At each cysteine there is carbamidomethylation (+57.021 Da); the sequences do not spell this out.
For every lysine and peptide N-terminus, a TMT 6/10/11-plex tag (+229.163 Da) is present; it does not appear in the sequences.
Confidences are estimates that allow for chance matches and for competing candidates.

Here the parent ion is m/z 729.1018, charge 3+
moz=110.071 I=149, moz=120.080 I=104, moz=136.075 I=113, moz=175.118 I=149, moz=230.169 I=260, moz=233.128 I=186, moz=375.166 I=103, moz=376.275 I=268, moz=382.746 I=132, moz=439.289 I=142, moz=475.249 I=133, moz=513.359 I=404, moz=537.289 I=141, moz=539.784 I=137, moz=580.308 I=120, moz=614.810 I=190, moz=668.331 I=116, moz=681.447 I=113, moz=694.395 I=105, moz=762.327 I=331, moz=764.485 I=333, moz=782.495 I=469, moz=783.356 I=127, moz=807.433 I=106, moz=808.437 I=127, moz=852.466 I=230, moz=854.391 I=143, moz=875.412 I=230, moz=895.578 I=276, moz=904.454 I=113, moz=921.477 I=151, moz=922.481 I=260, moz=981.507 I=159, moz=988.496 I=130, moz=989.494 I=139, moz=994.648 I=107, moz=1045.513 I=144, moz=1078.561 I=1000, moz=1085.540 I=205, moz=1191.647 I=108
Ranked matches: {"LGIPATIVLPEGTSPHVVR": "99%"}
Formula: C97[13C]4H170N25[15N]O27
Share of listed intensity explained: 50%
Bond coverage: 10 of 18
Source protein: L-serine deaminase (SDSL, A0ABI7XTK5)
Residues: 99-117
Measured neutral mass: 2184.284 Da
Residues the ladder does not order: L1-I3, P4-A5, G12-T13, S14-V18
Peak identities: 110.07 = imm H, 175.12 = y1, 230.17 = tag ion, 513.36 = b3, 539.78 = y10²⁺, 681.45 = b5, 694.40 = y6, 764.49 = b6-H2O, 782.50 = b6, 852.47 = y8, 895.58 = b7, 981.51 = y9, 994.65 = b8, 1078.56 = y10, 1191.65 = y11

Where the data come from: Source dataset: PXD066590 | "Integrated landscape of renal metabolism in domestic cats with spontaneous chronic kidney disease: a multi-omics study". Sample organism: Felis catus. Digestion protease: trypsin. The peptides were measured on Orbitrap Fusion Lumos.